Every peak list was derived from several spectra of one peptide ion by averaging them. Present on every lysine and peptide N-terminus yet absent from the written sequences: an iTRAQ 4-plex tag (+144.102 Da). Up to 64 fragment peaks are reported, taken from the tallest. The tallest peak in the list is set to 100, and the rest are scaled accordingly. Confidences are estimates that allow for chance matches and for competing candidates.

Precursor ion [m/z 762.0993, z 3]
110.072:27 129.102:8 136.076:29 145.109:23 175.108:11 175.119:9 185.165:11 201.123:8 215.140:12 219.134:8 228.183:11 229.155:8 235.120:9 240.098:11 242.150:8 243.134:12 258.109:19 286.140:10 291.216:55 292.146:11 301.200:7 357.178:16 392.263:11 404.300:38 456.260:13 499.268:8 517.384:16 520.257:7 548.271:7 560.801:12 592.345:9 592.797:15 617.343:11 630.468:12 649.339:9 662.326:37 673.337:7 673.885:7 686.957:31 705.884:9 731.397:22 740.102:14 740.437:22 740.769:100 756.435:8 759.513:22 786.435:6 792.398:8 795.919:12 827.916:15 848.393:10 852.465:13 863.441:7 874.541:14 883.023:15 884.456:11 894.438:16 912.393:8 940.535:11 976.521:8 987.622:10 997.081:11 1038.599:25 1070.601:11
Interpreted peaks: 136.076 (Y immonium), 145.109 (whole tag), 291.216 (y1), 292.146 (b1), 404.300 (y2), 456.260 (b3-CH4SO), 517.384 (y3), 520.257 (b3), 592.797 (b7²⁺), 630.468 (y4), 649.339 (b8²⁺), 686.957 (y9²⁺), 705.884 (b9²⁺), 740.769 (parent-CH4SO³⁺), 759.513 (y5), 827.916 (b11²⁺), 848.393 (b6-CH4SO), 874.541 (y6), 883.023 (y12²⁺), 884.456 (b12²⁺), 912.393 (b6), 940.535 (y13²⁺), 987.622 (y7), 997.081 (y14²⁺)
Top hit: M[+15.9949]IDNYDKILDELILK, probability 0.99
Modified residues: oxidation on M1
Theoretical neutral mass: 2283.2761 Da

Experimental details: Derived from Plasmodium falciparum. Method used for fragmentation: HCD.